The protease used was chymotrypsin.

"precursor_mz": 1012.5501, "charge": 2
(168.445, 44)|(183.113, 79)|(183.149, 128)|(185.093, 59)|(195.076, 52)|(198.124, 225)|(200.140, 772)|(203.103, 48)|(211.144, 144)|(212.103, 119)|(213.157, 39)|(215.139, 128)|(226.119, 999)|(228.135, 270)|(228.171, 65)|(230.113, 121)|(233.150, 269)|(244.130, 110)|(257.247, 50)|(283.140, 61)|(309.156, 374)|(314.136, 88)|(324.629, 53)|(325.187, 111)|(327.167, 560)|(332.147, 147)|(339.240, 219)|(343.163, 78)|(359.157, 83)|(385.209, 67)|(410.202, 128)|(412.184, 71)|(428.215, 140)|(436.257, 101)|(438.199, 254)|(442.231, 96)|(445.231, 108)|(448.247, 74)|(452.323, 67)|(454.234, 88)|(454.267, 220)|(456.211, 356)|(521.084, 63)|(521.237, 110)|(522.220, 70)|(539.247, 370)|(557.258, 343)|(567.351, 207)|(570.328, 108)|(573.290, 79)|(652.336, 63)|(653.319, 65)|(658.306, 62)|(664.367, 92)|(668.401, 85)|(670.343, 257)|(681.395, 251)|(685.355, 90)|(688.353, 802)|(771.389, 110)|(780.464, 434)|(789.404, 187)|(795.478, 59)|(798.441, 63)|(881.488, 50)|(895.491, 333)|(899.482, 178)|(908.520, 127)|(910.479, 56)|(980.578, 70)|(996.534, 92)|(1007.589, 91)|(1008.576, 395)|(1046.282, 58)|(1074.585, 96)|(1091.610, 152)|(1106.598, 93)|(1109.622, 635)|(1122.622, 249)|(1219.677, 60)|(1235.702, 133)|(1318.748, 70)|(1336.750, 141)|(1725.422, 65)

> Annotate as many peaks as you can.
y2 +TL at 233.150, y6 at 688.353, y7 +T at 789.404, b2 +NI at 228.135, b3 +P at 325.187, b6 +IKD at 681.395, b8 +LN at 908.520, b9 +V at 1007.589, b10 +D at 1122.622, b11 +I at 1235.702, b12 +T at 1336.750, y2-H2O at 215.139, y4-H2O at 445.231, y5-H2O at 573.290, y6-H2O at 670.343, y7-H2O at 771.389, b6-NH3 at 664.367, b12-H2O at 1318.748, a2 at 200.140, internal TPQ-H2O at 309.156, internal TET-H2O at 314.136, internal TPQ at 327.167, internal TET at 332.147, internal PIK at 339.240, internal DLN at 343.163, internal QTE at 359.157, internal TPQT at 428.215, internal DLNV at 442.231, internal IPIK at 452.323, internal PIKD at 454.267, internal PQTE at 456.211, internal PQTET at 557.258, internal PIKDL at 567.351

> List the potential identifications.
* NIPIKDLNVDITPQTETL (0.99)

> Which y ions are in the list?
y2, y6 and y7.